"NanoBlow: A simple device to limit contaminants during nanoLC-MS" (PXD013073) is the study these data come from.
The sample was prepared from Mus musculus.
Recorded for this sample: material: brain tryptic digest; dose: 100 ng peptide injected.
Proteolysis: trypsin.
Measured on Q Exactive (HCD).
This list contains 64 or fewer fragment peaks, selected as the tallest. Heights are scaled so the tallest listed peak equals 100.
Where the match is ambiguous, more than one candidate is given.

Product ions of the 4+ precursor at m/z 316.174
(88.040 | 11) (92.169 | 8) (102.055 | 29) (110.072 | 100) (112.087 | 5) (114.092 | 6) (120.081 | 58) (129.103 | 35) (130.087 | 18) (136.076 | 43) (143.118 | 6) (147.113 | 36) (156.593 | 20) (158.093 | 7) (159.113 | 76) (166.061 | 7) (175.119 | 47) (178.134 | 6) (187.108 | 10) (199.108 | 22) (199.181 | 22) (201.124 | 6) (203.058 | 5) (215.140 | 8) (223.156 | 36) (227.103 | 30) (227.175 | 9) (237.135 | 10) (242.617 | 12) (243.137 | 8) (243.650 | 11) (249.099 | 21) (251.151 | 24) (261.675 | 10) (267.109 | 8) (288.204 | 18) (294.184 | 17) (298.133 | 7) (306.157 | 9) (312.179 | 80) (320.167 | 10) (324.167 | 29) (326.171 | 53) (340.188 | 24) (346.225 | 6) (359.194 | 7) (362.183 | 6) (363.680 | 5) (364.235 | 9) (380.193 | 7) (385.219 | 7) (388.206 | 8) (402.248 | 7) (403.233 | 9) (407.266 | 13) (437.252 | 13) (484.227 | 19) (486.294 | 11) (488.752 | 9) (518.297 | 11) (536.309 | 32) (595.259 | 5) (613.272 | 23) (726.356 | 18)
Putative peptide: VSVHIIEGDHR 99%
Formula: C54H88N18O17; Intensity explained: 59%; Bonds covered: 8 of 10; Source protein: Fatty acid synthase (Fasn, P19096); Organism: Mus musculus; Measured neutral mass: 1260.667 Da; Residues the ladder does not order: H4-I5, G8-D9
Peak labels:
  110.072 imm H
  312.179 y2
  159.113 a2
  326.171 y8³⁺
  175.119 y1
  223.156 int. HI-CO
  102.055 imm E
  324.167 int. SVH
  251.151 int. HI
  613.272 y5
  199.181 int. II-CO
  156.593 y2²⁺
  484.227 y4
  726.356 y6
  437.252 int. SVHI
  242.617 y4²⁺
  88.040 imm D
  187.108 b2
  237.135 int. VH
  364.235 int. HII
  306.157 int. SVH-H2O
  227.175 int. II
  488.752 y8²⁺
  215.140 int. IE-CO
  243.137 int. IE
  388.206 y10³⁺
  158.093 y1-NH3
  298.133 y5-H2O²⁺
  359.194 y9³⁺
  595.259 y5-H2O
  112.087 imm R-NH3
  363.680 y6²⁺